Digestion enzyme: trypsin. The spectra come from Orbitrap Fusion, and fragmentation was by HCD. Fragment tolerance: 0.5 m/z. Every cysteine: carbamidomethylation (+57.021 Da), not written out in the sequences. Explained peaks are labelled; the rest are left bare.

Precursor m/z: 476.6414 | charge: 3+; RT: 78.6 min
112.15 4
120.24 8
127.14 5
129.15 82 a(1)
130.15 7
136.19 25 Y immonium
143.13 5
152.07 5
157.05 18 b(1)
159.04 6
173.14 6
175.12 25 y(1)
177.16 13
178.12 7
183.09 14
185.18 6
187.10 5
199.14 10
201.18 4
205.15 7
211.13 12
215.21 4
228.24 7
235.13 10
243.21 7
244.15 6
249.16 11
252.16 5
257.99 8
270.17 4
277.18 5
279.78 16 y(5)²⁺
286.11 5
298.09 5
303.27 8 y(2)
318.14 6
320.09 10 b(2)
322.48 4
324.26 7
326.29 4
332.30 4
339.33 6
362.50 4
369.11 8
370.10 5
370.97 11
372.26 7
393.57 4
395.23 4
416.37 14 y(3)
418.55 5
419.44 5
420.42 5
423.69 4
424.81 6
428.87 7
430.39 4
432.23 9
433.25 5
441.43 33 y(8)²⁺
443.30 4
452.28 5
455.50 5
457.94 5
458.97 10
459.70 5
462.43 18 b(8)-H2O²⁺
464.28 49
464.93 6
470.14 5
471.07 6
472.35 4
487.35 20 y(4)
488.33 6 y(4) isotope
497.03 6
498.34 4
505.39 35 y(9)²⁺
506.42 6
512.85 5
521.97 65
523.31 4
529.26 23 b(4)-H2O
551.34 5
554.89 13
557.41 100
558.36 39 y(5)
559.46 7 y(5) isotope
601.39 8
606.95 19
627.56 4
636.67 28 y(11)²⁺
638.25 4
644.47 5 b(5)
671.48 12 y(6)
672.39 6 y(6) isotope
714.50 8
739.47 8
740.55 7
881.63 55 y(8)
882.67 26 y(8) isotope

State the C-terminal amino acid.
It is arginine (R).

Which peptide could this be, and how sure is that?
{"(+43.01)-IYVKPLLAALKR": "very likely, 90%"}